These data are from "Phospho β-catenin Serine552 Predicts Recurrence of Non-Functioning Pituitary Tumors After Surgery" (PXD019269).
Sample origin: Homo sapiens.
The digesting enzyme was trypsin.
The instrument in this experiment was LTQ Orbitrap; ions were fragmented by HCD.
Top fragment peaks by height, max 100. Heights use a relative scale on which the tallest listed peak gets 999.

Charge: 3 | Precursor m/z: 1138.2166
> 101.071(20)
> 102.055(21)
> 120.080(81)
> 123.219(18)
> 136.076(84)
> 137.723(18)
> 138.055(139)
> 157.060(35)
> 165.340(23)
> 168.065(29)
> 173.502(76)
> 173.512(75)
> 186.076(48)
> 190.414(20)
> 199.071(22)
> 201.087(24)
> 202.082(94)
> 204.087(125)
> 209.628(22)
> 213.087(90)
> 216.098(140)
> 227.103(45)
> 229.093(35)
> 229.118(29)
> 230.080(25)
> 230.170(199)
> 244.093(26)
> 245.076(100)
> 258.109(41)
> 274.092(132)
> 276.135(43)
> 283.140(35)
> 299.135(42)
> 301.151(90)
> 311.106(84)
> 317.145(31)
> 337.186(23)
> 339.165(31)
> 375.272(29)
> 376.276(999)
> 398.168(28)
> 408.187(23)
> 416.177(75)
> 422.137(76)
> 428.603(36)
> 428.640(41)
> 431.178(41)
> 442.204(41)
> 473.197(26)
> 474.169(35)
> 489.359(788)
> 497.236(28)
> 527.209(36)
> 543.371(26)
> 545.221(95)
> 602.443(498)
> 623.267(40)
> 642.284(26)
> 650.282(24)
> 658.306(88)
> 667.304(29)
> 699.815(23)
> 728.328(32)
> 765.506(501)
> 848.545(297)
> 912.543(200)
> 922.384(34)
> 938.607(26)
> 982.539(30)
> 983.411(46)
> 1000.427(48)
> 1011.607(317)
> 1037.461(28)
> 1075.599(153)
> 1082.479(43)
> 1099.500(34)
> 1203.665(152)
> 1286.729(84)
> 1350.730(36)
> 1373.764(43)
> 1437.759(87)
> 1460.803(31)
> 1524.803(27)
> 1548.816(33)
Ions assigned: y1 +K[TMT6plex] 376.276, y2 +L 489.359, y3 +L 602.443, y4 +Y 765.506, y5 +M[Oxidation] 912.543, y6 +Y 1075.599, y7 +Q 1203.665, y8 +F 1350.730, y9 +S 1437.759, y10 +S 1524.803, b2 +NS 202.082, b3 +V 301.151, b4 +D 416.177, b5 +E 545.221, b6 +L 658.306, b9 +NNN 1000.427, b10 +V 1099.500, y5-CH4SO 848.545, y6-CH4SO 1011.607, y8-CH4SO 1286.729, y9-CH4SO 1373.764, y10-CH4SO 1460.803, b3-H2O 283.140, b4-H2O 398.168, b5-H2O 527.209, b9-NH3 983.411, b10-NH3 1082.479, int. EA 201.087, int. SQ 216.098, int. NN 229.093, int. VE 229.118, int. DE 245.076, int. FQ 276.135, int. SQT-H2O 299.135, int. YM[Oxidation] 311.106, int. SQT 317.145, int. SVDE 431.178, int. NNNV 442.204, int. YM[Oxidation]Y 474.169, immonium Q 101.071, immonium E 102.055, immonium F 120.080, immonium Y 136.076, tag ion 230.170
Best candidate: NSVDELNNNVEAVSQTSSSSFQYM[Oxidation]YLLK[TMT6plex]
Conf.: very strong
Competing matches: none
Formula: C144[13C]4H231N36[15N]O53S; Mass error: -1.9 ppm; Matched intensity: 78%; Neutral mass: 3411.628 Da; Residues whose order the peaks leave open: N1-S2, E11-S18